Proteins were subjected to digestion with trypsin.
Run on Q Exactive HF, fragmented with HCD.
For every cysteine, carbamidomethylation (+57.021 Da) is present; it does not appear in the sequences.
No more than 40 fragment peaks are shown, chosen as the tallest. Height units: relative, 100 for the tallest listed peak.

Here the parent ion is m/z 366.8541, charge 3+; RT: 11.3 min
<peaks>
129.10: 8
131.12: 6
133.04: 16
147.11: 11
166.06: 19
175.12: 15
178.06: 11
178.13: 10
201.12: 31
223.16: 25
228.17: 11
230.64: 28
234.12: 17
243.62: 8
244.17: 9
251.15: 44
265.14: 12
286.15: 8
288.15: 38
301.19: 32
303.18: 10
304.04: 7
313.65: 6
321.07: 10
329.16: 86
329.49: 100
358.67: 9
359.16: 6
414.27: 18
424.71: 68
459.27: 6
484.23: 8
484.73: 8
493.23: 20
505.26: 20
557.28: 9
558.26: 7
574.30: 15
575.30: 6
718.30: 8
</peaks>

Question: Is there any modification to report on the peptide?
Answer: Yes, deamidation on N5.

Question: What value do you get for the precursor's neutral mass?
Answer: A neutral mass of 1097.540 Da follows from (m/z − 1.00728) × 3.

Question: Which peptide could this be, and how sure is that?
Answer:
1. LHLCN[Deamidated]RER (99%)

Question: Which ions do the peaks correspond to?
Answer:
- y_7+++ isotope, 329.49
- y_7+++, 329.16
- y_6++, 424.71
- b_2, 251.15
- y_4++, 288.15
- y_3++, 230.64
- a_2, 223.16
- y_7++, 493.23
- immonium C(cam), 133.04
- y_1, 175.12
- y_4-H2O, 557.28
- y_7-H2O++ isotope, 484.73
- y_5-NH3, 718.30
- y_2-H2O, 286.15
- y_7-H2O++, 484.23
- y_4-NH3, 558.26
- y_5-H2O++, 359.16